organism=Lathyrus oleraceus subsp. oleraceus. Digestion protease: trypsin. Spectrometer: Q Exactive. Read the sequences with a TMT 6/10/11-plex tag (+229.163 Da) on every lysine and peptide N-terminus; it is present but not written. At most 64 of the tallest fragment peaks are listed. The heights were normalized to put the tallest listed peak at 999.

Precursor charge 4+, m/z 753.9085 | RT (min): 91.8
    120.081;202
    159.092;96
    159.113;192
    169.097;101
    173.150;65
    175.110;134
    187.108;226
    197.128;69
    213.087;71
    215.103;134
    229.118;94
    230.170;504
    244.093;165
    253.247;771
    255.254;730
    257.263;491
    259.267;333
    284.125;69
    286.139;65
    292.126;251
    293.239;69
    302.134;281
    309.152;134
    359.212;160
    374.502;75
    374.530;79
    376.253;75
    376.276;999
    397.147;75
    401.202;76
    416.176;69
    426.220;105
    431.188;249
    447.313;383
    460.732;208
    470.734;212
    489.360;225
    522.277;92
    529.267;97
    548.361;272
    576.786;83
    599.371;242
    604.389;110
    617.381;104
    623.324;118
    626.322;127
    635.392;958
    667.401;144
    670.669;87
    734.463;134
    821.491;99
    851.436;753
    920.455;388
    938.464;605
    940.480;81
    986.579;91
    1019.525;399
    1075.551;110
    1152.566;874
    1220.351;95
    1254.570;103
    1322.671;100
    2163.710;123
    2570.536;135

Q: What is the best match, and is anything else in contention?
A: EYTEVSVDVALLATNELDSVSTAK (confidence 99%)

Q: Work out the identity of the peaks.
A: 376.276 -> y1; 447.313 -> y2; 548.361 -> y3; 635.392 -> y4; 734.463 -> y5; 821.491 -> y6; 359.212 -> b1; 522.277 -> b2; 623.324 -> b3; 851.436 -> b5; 938.464 -> b6; 1152.566 -> b8; 1322.671 -> b10; 617.381 -> y4-H2O; 920.455 -> b6-H2O; 1019.525 -> b7-H2O; 159.113 -> VS-CO internal; 169.097 -> VS-H2O internal; 187.108 -> VS internal; 215.103 -> VD internal; 229.118 -> EV internal; 244.093 -> NE internal; 284.125 -> SVD-H2O internal; 286.139 -> DVA internal; 302.134 -> SVD internal; 401.202 -> VSVD internal; 416.176 -> ATNE internal; 230.170 -> intact tag

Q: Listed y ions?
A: y1, y2, y3, y4, y5 and y6.

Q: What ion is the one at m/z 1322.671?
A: That's b10 at m/z 1322.671, in other words the first 10 residues (EYTEVSVDVA), charge 1+.

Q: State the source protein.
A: Xaa-Pro aminopeptidase (KIW84_024668, A0A9D5BD02, Pisum sativum), residues 249 to 272.

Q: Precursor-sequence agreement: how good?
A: Referenced to the computed m/z of 753.9062, the error is +3.1 ppm.